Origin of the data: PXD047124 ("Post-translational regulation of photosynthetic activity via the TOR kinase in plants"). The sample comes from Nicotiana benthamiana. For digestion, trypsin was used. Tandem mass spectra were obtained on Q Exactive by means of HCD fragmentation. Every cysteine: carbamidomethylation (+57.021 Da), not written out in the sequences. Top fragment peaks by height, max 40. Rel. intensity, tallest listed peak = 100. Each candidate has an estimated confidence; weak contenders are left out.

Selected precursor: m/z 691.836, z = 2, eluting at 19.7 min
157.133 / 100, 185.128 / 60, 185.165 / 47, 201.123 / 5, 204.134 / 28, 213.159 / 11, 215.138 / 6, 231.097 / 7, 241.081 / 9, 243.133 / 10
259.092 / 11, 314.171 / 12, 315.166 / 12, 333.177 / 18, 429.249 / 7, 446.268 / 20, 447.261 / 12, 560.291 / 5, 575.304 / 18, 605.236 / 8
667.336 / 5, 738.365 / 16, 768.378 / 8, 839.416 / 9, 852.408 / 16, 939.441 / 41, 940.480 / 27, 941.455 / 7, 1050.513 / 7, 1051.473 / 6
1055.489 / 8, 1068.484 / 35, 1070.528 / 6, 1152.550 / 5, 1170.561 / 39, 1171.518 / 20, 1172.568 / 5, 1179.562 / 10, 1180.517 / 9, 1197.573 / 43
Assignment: VIDDTATYEVEK - 0.95
Mods: none; Chemical formula: C60H95N13O24; Calculated mass: 1381.6613 Da; Matched intensity: 12%; Bonds covered: 5 of 11; Precursor neutral mass: 1381.657 Da; Stretches of unproven order: V1-I2, D4-T5, Y8-K12
Identified fragments:
185.165,a2
213.159,b2
667.336,y5
768.378,y6
839.416,y7
1055.489,y9
Another precursor seems to contribute: ALEESNYELEGK, 2+, precursor 691.33. Ions: b2 185.128, y2 204.134, b3 314.171, y3 333.177, y5 575.304, y6 738.365, y7 852.408, y8 939.441, y9 1068.484